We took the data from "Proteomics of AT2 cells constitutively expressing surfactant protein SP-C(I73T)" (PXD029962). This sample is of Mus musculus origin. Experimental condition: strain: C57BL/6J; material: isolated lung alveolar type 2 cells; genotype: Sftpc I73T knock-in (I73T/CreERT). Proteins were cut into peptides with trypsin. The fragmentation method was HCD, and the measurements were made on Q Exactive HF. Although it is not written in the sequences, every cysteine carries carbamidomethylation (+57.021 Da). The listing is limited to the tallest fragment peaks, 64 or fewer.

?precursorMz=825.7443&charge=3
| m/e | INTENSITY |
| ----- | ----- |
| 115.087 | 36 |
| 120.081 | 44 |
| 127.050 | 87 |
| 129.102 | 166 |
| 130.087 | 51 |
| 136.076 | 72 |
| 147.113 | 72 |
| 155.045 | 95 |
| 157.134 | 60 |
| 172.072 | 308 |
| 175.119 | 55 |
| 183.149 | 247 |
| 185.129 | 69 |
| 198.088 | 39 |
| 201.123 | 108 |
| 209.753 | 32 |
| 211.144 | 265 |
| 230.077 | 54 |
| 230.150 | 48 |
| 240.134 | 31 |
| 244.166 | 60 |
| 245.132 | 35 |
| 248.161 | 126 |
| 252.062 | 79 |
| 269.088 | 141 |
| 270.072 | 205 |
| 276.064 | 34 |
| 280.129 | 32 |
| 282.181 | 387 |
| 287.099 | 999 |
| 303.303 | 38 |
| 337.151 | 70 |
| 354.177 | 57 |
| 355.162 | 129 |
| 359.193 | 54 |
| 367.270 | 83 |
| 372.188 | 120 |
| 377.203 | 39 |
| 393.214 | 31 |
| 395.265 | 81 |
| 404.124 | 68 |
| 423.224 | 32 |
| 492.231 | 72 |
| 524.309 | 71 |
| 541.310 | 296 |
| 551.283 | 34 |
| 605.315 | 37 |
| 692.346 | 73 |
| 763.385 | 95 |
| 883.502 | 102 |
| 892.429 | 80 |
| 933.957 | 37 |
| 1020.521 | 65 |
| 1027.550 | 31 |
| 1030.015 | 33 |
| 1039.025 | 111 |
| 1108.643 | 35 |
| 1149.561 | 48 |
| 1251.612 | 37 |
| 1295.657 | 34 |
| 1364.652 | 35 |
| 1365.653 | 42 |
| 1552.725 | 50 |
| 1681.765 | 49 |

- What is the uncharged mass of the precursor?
  Take the m/z, subtract 1.00728, multiply what remains by 3, and you get 2474.211 Da.

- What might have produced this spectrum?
  GNDIPLALESTNTEKEASLDETK (prob. 99%)

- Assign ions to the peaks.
  129.10  y1-H2O
130.09  y1-NH3
147.11  y1
155.05  b2-NH3
157.13  int(LA-CO)
172.07  b2
183.15  int(IP-CO)
185.13  int(LA)
201.12  int(SL)
211.14  int(IP)
230.08  int(ND)
230.15  y2-H2O
248.16  y2
269.09  b3-H2O
270.07  b3-NH3
282.18  int(PLA)
287.10  b3
359.19  y3-H2O
377.20  y3
395.27  int(IPLA)
492.23  y4
524.31  int(PLALE)
605.32  y5
692.35  y6
763.39  y7
892.43  y8
1020.52  y9
1030.02  y19-NH3^2+
1149.56  y10
1364.65  y12
1365.65  y12 13C
1552.73  y14
1681.77  y15

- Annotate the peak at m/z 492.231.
  The peak at m/z 492.231 comes from y4, that is, the last 4 residues (DETK), charge 1+.

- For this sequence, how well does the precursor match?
  The expected m/z is 825.7414, making the error +3.5 ppm.

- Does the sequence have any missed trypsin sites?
  1 in total, after K15.